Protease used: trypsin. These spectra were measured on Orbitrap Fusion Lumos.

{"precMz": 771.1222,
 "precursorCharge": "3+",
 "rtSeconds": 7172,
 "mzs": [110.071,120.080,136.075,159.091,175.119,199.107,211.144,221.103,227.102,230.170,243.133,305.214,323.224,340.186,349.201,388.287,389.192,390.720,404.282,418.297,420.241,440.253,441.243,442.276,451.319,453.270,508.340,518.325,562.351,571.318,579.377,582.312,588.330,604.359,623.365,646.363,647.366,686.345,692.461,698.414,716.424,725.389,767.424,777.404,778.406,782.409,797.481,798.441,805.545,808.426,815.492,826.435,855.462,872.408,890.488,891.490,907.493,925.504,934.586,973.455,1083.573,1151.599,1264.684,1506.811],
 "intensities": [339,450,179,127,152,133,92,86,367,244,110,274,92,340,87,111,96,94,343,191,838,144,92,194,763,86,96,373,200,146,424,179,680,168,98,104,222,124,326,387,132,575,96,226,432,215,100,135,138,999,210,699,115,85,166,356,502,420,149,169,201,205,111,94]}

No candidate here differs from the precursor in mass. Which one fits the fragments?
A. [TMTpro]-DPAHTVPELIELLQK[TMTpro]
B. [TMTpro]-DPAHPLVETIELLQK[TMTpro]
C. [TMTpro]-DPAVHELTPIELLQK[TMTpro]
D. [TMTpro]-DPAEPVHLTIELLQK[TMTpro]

A - [TMTpro]-DPAHTVPELIELLQK[TMTpro].

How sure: 99%
Peak identities: 110.071 = imm. H; 199.107 = internal-PE-28; 227.102 = internal-PE; 243.133 = internal-EL; 305.214 = whole tag; 340.186 = internal-PEL; 420.241 = b1; 451.319 = y1; 453.270 = internal-PELI; 562.351 = y2-17; 579.377 = y2; 582.312 = internal-PELIE; 588.330 = b3; 692.461 = y3; 725.389 = b4; 798.441 = a5; 805.545 = y4; 808.426 = b5-18; 826.435 = b5; 907.493 = b6-18; 925.504 = b6; 934.586 = y5; 1151.599 = b8; 1264.684 = b9; 1506.811 = b11
Probably co-isolated: [TMTpro]-VNPTVFFDITADDEPLGR [z=3] - 175.119 = y1; 442.276 = y4; 518.325 = b2; 571.318 = y5; 686.345 = y6; 716.424 = b4; 815.492 = b5; 872.408 = y8; 973.455 = y9